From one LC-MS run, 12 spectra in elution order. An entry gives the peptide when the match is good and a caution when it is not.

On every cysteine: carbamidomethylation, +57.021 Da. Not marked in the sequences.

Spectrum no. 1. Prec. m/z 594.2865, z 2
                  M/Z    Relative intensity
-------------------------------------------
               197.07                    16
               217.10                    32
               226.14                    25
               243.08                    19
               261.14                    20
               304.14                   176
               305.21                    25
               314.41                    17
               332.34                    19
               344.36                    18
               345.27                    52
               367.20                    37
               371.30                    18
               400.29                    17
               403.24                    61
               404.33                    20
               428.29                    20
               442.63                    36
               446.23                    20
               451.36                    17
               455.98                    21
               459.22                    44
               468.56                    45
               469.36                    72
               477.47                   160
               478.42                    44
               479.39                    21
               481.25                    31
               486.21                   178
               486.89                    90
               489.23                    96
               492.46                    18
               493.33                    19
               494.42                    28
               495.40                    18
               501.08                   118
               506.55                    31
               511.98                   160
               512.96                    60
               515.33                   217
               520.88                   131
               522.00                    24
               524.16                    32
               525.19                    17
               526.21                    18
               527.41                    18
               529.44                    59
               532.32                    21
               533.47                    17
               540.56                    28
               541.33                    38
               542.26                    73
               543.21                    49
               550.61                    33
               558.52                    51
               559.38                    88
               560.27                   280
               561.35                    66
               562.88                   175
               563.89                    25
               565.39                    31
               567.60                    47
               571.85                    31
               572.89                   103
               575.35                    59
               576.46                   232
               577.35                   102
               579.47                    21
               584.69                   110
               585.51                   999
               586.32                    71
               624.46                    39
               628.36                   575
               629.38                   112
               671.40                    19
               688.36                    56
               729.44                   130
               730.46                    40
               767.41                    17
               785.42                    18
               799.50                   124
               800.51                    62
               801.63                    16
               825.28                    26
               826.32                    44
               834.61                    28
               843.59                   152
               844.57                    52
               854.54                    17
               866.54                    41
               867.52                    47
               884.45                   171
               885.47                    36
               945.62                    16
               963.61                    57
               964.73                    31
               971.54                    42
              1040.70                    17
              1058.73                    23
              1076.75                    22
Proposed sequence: SEQNTPQVRE (99%)
Matched intensity: 50%; From protein: DNA gyrase subunit A (gyrA, P05653); Peptide ends: one end was not made by the enzyme
Fragment assignments: 304.14: y2; 403.24: y3; 628.36: y5; 729.44: y6; 843.59: y7; 971.54: y8; 486.21: y8^2; 217.10: b2; 345.27: b3; 459.22: b4; 560.27: b5; 785.42: b7; 884.45: b8; 520.88: b9^2; 477.47: y8-18^2; 542.26: b5-18; 585.51: p-18^2; 404.33: y3 M+1; 561.35: b5 M+1; 629.38: y5 M+1; 730.46: y6 M+1; 844.57: y7 M+1; 885.47: b8 M+1

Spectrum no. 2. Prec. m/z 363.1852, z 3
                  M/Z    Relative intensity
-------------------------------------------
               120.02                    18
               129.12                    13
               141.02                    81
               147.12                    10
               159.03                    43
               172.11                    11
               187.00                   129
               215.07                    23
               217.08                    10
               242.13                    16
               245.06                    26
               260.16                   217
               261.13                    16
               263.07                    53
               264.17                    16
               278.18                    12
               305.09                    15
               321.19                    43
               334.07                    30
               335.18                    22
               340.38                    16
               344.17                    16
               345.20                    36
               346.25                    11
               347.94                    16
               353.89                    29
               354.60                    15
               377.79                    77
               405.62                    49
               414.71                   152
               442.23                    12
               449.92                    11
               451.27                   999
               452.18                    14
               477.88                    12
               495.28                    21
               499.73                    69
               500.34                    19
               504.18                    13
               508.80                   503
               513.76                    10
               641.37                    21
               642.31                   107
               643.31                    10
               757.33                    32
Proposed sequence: ADFLHEDLK (99%)
Matched intensity: 77%; From protein: Small ribosomal subunit protein uS3 (rpsC, P21465); Peptide ends: one end was not made by the enzyme
Fragment assignments: 260.16: y2; 641.37: y5; 321.19: y5^2; 377.79: y6^2; 451.27: y7^2; 508.80: y8^2; 187.00: b2; 334.07: b3; 414.71: b7^2; 499.73: y8-18^2; 215.07: b4-18^2; 405.62: b7-18^2; 159.03: a2

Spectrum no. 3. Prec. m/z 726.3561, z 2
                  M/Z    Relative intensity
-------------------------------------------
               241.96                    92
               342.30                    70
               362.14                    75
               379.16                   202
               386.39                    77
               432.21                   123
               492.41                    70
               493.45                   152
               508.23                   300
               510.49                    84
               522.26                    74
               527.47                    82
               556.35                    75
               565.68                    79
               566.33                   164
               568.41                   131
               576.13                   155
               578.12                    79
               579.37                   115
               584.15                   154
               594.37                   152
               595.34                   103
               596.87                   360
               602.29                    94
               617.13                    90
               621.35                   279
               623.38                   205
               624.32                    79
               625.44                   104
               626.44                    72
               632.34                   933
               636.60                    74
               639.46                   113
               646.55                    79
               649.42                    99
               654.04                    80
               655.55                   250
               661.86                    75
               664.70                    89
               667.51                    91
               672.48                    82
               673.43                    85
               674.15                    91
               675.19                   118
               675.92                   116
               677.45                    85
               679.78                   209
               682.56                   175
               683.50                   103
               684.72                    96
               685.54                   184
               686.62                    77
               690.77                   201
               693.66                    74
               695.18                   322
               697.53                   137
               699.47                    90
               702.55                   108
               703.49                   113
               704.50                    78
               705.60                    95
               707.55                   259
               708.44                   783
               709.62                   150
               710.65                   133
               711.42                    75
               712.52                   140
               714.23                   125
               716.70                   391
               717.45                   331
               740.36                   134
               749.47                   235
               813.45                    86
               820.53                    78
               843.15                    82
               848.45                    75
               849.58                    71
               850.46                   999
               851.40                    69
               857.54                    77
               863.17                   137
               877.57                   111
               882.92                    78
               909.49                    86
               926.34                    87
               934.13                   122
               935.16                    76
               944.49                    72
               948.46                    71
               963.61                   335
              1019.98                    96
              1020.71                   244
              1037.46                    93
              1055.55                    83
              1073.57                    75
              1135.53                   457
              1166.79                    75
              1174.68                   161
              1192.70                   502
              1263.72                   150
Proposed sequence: TSAGN[Deamidated]GLTQLETMK (99%)
Matched intensity: 39%; From protein: Putative carbonic anhydrase-like protein YbcF (ybcF, O34823)
Fragment assignments: 379.16: y3; 508.23: y4; 621.35: y5; 749.47: y6; 850.46: y7; 963.61: y8; 1020.71: y9; 1135.53: y10; 568.41: y10^2; 1192.70: y11; 596.87: y11^2; 1263.72: y12; 632.34: y12^2; 675.92: y13^2; 432.21: b5; 602.29: b7; 703.49: b8; 944.49: b10; 1073.57: b11; 1174.68: b12; 362.14: y3-17; 813.45: b9-18; 1055.55: b11-18; 851.40: y7 M+1

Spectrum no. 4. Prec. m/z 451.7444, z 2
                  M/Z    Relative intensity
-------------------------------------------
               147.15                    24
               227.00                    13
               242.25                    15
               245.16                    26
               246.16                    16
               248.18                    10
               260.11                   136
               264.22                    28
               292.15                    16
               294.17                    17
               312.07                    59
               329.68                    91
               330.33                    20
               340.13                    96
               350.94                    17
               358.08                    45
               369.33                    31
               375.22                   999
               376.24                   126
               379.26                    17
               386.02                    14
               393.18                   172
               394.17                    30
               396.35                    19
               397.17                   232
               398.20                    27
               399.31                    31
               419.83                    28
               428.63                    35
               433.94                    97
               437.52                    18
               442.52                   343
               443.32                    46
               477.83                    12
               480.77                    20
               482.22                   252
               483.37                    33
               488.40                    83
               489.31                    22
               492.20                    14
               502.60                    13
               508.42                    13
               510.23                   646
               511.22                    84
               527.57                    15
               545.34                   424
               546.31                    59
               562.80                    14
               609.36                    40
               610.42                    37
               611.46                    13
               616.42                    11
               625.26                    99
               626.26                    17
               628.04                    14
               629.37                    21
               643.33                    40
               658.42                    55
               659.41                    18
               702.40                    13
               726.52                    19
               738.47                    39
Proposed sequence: EDLGLDLK (99%)
Matched intensity: 74%; From protein: Chaperonin GroEL (groEL, P28598); Peptide ends: one end was not made by the enzyme
Fragment assignments: 147.15: y1; 260.11: y2; 375.22: y3; 488.40: y4; 545.34: y5; 658.42: y6; 329.68: y6^2; 245.16: b2; 358.08: b3; 643.33: b6; 340.13: b3-18; 397.17: b4-18; 510.23: b5-18; 625.26: b6-18; 738.47: b7-18; 442.52: p-18^2; 376.24: y3 M+1; 489.31: y4 M+1; 511.22: b5-18 M+1; 546.31: y5 M+1; 626.26: b6-18 M+1; 659.41: y6 M+1

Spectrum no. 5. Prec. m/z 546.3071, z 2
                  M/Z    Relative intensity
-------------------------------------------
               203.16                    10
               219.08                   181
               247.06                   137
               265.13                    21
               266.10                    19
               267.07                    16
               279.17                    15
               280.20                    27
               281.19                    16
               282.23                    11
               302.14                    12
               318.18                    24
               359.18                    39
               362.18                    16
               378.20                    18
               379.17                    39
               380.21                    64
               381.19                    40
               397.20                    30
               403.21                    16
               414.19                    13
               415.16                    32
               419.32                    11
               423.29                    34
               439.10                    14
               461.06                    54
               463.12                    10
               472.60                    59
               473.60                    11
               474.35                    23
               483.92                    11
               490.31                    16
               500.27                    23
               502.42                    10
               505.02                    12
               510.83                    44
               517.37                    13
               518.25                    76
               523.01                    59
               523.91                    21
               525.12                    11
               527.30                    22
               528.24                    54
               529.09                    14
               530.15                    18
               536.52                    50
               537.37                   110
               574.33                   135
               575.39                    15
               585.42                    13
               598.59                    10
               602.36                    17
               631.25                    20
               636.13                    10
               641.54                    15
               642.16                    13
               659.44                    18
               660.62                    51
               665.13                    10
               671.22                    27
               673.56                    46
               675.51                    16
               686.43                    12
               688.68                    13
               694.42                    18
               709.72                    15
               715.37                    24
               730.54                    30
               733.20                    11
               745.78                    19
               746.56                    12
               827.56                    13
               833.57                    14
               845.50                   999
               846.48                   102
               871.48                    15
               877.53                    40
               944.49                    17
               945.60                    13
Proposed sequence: FVN[Deamidated]GVLSNIK (99%)
Matched intensity: 56%; From protein: Transcription antitermination protein NusB (nusB, P54520)
Fragment assignments: 574.33: y5; 673.56: y6; 730.54: y7; 845.50: y8; 423.29: y8^2; 247.06: b2; 518.25: b5; 500.27: b5-18; 219.08: a2; 537.37: p-18^2; 575.39: y5 M+1; 846.48: y8 M+1

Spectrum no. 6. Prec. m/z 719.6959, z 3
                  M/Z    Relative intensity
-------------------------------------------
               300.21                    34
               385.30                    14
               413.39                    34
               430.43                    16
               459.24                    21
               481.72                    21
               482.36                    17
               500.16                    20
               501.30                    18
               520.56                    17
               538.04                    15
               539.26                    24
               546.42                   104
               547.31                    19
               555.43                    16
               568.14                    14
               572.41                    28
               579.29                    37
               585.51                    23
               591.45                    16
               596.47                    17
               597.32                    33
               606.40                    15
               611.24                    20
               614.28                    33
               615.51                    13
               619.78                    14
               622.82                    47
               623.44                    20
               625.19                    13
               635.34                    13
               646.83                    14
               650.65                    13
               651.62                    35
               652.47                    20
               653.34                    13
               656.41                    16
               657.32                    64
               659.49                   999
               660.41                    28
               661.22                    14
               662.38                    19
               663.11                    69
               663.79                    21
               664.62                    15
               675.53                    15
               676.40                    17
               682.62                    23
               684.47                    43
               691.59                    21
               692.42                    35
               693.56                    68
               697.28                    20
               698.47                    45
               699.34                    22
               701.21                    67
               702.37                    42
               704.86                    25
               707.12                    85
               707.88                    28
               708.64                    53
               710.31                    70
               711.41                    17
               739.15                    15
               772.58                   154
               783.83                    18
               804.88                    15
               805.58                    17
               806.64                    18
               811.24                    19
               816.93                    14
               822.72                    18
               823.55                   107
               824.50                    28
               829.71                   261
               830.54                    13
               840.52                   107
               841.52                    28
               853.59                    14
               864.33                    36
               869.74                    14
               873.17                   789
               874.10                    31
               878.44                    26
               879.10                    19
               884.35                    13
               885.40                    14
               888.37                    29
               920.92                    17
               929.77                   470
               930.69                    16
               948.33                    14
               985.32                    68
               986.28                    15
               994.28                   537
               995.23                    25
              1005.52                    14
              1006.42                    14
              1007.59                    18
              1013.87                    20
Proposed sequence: GIEISNLLPEQ[Deamidated]RMQERGW (95%)
Matched intensity: 65%; From protein: Pyridoxal 5'-phosphate synthase subunit PdxS (pdxS, P37527)
Fragment assignments: 546.42: y8^2; 659.49: y10^2; 772.58: y12^2; 829.71: y13^2; 873.17: y14^2; 929.77: y15^2; 994.28: y16^2; 300.21: b3; 413.39: b4; 614.28: b6; 840.52: b8; 707.12: y11-18^2; 597.32: b6-17; 823.55: b8-17; 824.50: b8-17 M+1; 841.52: b8 M+1

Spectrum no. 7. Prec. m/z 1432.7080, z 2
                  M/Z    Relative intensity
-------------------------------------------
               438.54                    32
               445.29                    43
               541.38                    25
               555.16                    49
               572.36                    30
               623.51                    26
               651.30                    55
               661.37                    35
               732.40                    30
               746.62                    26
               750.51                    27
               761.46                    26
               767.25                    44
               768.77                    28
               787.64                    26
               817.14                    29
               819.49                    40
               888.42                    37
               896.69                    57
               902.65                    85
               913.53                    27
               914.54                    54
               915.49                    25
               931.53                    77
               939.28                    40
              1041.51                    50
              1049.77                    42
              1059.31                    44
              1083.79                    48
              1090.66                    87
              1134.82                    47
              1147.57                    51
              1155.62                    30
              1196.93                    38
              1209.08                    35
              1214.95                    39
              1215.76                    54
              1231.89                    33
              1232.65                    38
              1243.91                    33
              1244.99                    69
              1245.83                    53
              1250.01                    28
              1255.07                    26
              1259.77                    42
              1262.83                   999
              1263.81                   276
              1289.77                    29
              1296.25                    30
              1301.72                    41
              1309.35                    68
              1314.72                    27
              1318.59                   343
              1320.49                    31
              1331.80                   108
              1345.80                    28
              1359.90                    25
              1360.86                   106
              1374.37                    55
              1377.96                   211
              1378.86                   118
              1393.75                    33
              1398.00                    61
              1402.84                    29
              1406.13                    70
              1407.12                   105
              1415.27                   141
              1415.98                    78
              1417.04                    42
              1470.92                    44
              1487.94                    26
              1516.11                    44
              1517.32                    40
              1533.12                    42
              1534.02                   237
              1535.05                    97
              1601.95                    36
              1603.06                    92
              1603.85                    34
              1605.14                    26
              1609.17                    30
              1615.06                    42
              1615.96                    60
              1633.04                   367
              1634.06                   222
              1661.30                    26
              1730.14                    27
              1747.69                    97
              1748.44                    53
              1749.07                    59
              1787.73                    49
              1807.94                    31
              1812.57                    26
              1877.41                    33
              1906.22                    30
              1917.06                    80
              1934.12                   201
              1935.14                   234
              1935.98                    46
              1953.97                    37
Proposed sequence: NDENVLVFGEDVGVN[Deamidated]GGVFRATEGLQK (95%)
Matched intensity: 60%; From protein: Pyruvate dehydrogenase E1 component subunit beta (pdhB, P21882)
Fragment assignments: 746.62: y7; 902.65: y8; 1049.77: y9; 1262.83: y12; 1377.96: y13; 1534.02: y15; 1633.04: y16; 1934.12: y19; 1090.66: y21^2; 1318.59: y25^2; 572.36: b5; 931.53: b8; 1232.65: b11; 1331.80: b12; 1487.94: b14; 1603.06: b15; 1615.06: y16-18; 1615.96: y16-17; 1730.14: y17-18; 1917.06: y19-17; 913.53: b8-18; 914.54: b8-17; 1215.76: b11-17; 1314.72: b12-17; 1470.92: b14-17; 1360.86: y13-17 or a13; 915.49: b8-17 M+1; 1263.81: y12 M+1; 1378.86: y13 M+1; 1535.05: y15 M+1; 1634.06: y16 M+1; 1935.14: y19 M+1

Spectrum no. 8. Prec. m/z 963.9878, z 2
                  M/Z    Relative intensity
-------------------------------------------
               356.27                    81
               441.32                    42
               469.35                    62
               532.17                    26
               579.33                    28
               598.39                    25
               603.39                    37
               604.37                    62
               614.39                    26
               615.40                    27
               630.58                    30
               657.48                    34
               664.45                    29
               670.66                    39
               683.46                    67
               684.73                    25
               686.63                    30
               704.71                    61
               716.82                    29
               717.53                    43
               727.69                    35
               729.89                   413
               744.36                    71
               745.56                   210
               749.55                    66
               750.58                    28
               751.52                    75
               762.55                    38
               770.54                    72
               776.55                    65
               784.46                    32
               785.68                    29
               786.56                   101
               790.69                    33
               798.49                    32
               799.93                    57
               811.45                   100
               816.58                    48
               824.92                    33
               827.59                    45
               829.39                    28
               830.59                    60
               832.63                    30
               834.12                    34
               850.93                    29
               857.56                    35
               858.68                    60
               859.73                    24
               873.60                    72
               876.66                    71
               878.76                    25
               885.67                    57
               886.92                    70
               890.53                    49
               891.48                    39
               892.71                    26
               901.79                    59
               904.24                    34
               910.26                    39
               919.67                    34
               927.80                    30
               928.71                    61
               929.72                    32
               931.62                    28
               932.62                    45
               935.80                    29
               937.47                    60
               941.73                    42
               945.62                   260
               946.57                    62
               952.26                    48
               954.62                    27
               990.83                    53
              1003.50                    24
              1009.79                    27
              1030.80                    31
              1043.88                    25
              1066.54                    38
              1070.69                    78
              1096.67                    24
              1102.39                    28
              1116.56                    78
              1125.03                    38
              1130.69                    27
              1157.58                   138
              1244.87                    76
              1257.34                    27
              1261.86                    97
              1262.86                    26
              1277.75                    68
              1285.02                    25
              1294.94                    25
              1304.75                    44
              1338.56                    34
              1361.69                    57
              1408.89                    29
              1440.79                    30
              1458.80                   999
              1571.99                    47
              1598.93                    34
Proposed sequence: LIEIPGFSCVKPEGAFY (99%)
Matched intensity: 39%; From protein: Aspartate aminotransferase (aspB, P53001); Peptide ends: one end was not made by the enzyme
Fragment assignments: 683.46: y6; 811.45: y7; 1157.58: y10; 1304.75: y11; 1361.69: y12; 1458.80: y13; 729.89: y13^2; 786.56: y14^2; 356.27: b3; 469.35: b4; 770.54: b7; 857.56: b8; 1116.56: b10; 1244.87: b11; 1598.93: b15; 1440.79: y13-18; 441.32: a4

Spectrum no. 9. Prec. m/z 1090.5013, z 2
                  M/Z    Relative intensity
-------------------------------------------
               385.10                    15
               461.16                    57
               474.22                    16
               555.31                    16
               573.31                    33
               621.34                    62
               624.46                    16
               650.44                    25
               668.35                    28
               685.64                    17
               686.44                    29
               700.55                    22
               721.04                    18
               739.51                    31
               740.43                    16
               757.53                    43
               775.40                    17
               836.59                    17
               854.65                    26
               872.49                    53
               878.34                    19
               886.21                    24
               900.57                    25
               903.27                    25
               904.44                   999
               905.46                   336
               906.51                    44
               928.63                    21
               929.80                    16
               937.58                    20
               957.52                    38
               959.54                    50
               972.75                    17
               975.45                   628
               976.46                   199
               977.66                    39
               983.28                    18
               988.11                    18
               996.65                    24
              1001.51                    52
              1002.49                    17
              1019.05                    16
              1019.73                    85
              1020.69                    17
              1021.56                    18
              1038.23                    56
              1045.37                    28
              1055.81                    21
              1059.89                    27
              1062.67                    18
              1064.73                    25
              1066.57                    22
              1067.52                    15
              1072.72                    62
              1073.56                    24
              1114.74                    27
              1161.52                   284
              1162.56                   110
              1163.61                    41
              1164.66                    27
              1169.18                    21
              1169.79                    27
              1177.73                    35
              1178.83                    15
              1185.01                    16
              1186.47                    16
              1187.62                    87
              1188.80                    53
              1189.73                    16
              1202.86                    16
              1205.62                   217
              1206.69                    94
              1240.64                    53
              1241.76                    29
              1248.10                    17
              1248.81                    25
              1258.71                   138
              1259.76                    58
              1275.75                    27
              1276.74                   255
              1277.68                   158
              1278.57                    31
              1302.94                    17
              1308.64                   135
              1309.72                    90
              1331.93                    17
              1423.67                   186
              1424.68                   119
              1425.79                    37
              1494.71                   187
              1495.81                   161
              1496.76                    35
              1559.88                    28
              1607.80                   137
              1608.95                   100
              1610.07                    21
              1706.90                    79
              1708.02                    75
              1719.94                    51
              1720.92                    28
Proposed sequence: TSEGVVLADFWAPWCGPCK (99%)
Matched intensity: 80%; From protein: Thioredoxin (trxA, P14949); Peptide ends: one end was not made by the enzyme
Fragment assignments: 461.16: y4; 621.34: y5; 904.44: y7; 975.45: y8; 1161.52: y9; 1308.64: y10; 1423.67: y11; 1494.71: y12; 1607.80: y13; 1706.90: y14; 996.65: y17^2; 573.31: b6; 686.44: b7; 757.53: b8; 872.49: b9; 1019.73: b10; 1205.62: b11; 1276.74: b12; 1559.88: b14; 1719.94: b15; 957.52: y8-18; 668.35: b7-18; 739.51: b8-18; 1001.51: b10-18; 1187.62: b11-18; 1258.71: b12-18; 1177.73: a11; 740.43: b8-18 M+1; 905.46: y7 M+1; 976.46: y8 M+1; 1002.49: b10-18 M+1; 1020.69: b10 M+1; 1162.56: y9 M+1; 1188.80: b11-18 M+1; 1206.69: b11 M+1; 1259.76: b12-18 M+1; 1277.68: b12 M+1; 1309.72: y10 M+1; 1424.68: y11 M+1; 1495.81: y12 M+1; 1608.95: y13 M+1; 1708.02: y14 M+1; 1720.92: b15 M+1

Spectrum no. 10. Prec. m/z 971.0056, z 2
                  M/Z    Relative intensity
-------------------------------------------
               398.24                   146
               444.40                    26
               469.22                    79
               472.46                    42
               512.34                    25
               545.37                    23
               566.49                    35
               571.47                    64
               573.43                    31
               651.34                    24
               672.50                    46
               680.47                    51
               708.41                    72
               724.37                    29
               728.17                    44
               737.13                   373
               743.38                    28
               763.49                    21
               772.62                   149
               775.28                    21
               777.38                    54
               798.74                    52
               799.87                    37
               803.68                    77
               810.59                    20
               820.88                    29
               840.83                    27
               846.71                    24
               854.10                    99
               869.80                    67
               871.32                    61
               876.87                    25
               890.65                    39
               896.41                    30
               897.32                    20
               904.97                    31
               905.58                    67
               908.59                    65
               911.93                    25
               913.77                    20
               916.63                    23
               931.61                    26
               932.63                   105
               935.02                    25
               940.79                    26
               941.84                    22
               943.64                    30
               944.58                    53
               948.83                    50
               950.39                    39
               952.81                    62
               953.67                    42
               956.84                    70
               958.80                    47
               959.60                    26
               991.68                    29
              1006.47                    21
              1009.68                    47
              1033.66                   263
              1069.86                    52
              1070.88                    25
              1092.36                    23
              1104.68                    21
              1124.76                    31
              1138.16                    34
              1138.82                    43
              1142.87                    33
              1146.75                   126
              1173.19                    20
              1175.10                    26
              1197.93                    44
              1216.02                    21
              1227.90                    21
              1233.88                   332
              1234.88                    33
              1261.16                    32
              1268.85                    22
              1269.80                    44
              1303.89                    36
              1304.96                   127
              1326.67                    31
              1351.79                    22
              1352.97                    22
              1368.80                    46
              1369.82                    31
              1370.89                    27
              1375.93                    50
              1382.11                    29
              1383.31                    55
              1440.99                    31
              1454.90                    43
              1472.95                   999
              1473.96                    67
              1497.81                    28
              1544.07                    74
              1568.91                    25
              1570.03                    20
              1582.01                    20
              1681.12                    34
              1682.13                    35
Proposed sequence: AYYAPAASLTEMVEAILK (99%)
Matched intensity: 61%; From protein: Malate dehydrogenase (mdh, P49814); Peptide ends: one end was not made by the enzyme
Fragment assignments: 444.40: y4; 573.43: y5; 672.50: y6; 803.68: y7; 932.63: y8; 1033.66: y9; 1146.75: y10; 1233.88: y11; 1304.96: y12; 1375.93: y13; 1472.95: y14; 737.13: y14^2; 772.62: y15^2; 854.10: y16^2; 398.24: b3; 566.49: b5; 708.41: b7; 908.59: b9; 1009.68: b10; 1269.80: b12; 1368.80: b13; 1497.81: b14; 1568.91: b15; 1454.90: y14-18; 777.38: b8-18; 890.65: b9-18; 991.68: b10-18; 680.47: a7; 1234.88: y11 M+1; 1369.82: b13 M+1; 1473.96: y14 M+1; 1570.03: b15 M+1

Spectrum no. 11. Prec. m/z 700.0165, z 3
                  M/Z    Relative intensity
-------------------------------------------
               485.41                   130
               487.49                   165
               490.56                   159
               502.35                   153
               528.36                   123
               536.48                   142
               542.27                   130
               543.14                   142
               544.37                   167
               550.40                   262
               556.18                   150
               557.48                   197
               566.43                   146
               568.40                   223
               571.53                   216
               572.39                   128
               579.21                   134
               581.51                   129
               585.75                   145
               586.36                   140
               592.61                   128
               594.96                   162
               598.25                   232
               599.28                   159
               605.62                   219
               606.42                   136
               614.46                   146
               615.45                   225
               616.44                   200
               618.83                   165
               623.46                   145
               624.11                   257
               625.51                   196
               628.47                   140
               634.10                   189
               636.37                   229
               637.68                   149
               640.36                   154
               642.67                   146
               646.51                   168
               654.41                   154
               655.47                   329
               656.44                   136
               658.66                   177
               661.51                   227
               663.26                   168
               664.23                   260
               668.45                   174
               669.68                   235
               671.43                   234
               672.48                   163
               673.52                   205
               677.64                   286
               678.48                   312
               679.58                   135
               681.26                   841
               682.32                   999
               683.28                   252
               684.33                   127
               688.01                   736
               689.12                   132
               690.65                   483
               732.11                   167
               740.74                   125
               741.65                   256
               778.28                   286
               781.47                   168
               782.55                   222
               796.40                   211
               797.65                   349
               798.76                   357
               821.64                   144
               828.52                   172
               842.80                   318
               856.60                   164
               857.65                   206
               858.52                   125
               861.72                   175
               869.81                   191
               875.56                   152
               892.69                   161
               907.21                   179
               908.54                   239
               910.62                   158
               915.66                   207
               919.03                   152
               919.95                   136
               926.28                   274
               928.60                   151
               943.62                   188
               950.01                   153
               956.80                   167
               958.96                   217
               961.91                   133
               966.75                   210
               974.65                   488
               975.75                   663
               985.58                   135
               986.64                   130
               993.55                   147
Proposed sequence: YSPDSIIVVLTNPVDAMTY (45%)
Fragment assignments: 796.40: y7; 663.26: b6; 974.65: b9; 842.80: b16^2

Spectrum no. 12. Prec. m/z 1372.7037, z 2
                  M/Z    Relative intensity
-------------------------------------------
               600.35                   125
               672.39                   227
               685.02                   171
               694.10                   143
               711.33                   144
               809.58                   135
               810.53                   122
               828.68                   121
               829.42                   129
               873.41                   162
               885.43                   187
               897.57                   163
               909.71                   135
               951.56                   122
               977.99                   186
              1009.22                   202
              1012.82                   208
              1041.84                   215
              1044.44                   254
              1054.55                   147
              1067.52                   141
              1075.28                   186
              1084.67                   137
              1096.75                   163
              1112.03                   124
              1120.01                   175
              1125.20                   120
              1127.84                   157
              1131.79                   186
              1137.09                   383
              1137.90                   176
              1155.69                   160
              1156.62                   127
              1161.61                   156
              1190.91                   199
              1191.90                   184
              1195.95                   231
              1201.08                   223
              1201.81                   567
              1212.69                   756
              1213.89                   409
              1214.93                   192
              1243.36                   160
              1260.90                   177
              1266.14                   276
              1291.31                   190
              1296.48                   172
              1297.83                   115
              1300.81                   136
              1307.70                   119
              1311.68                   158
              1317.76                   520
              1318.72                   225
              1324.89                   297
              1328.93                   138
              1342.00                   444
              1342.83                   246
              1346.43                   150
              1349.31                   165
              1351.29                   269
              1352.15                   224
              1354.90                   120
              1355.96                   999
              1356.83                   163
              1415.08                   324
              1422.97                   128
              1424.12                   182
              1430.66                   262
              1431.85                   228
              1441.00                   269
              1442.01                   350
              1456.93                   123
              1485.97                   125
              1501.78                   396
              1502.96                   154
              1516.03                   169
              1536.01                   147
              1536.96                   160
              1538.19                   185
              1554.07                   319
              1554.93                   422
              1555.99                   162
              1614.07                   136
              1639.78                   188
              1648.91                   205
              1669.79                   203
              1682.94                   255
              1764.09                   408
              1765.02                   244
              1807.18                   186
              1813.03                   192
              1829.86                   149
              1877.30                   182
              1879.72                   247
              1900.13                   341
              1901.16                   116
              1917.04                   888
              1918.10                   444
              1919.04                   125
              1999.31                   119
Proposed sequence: SILDNEPVIDFALGELYFAQGAYAK (40%)
Fragment assignments: 1131.79: y10; 1317.76: y12; 1430.66: y13; 1501.78: y14; 1648.91: y15; 1764.09: y16; 672.39: b6; 1096.75: b10; 1318.72: y12 M+1; 1431.85: y13 M+1; 1502.96: y14 M+1; 1765.02: y16 M+1

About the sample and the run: Sample origin: Bacillus subtilis subsp. subtilis str. 168. Sample conditions: strain: 168 trp+; material: cells (intracellular proteins); extract: Lys-C digest; method: LTQ Orbitrap Elite, CID. Fragmentation by CID. MS2 resolution: low (0.5 m/z tolerance).